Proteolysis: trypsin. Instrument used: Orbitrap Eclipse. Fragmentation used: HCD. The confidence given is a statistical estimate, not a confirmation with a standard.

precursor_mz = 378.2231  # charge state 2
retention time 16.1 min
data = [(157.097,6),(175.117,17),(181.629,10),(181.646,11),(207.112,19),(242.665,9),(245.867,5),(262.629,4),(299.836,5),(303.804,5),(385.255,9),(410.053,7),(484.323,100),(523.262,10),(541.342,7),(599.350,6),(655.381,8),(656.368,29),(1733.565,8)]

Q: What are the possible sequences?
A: VGDPVLR
Reliability: near certain, 98%
Other candidates: nothing close

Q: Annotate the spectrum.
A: b2+ at 157.097; y1+ at 175.117; y4++ at 242.665; y4+ at 484.323; y5+ at 599.350; y6+ at 656.368

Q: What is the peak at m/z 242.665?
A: m/z 242.665 is identified as y4++, representing the last 4 residues (PVLR), charge 2+.